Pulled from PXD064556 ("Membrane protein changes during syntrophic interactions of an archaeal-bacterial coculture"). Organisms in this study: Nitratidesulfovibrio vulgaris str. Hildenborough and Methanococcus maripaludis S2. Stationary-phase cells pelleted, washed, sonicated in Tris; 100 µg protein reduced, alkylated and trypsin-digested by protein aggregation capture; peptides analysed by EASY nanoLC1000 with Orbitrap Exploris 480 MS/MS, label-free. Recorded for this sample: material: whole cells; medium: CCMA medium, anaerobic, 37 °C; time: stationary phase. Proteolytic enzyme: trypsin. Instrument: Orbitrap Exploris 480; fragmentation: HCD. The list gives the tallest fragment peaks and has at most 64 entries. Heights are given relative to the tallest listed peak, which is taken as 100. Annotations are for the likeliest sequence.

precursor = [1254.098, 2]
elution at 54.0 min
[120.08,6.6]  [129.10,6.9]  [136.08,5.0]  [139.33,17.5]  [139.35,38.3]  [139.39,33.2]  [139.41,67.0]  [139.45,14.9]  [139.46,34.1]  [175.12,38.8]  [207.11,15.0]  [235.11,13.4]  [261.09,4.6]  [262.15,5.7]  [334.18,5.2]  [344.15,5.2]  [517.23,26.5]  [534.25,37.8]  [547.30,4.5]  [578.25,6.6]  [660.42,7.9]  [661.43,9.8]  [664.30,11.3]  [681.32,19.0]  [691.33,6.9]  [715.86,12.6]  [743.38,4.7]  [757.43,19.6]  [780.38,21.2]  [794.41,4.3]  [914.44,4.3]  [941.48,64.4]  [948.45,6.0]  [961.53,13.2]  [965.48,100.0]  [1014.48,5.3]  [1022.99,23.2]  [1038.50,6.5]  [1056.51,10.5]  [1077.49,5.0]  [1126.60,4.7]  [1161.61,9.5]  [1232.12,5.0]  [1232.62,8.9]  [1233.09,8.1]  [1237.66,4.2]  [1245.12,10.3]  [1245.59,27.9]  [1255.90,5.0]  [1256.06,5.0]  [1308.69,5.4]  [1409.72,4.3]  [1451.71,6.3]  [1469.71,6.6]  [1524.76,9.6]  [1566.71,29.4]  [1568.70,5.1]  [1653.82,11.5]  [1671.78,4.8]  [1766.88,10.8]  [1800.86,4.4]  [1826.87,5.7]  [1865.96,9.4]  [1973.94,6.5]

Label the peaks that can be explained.
ion	m/z
y1 +R	175.12
y4 +PMM	534.25
y5 +F	681.32
y6 +I	794.41
y7 +F	941.48
y8 +D	1056.51
y11++ +FAR	715.86
y12++ +E	780.38
y15++ +LQE	965.48
y16++ +D	1022.99
b2 +AY	235.11
b3 +V	334.18
b5 +ED	578.25
b6 +L	691.33
b9 +QEE	1077.49
b13	1566.71
b15 +FI	1826.87
b16 +F	1973.94
y4-NH3	517.23
y5-NH3	664.30
y8-H2O	1038.50
y13-NH3	1671.78
y16-NH3++	1014.48
a2	207.11
p-NH3++	1245.59
internal VED	344.15
imm F	120.08
imm Y	136.08

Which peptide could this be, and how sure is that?
AYVEDLQEEFARDFIFPMMR (99%)

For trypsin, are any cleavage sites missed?
The sequence shows 1: after R12.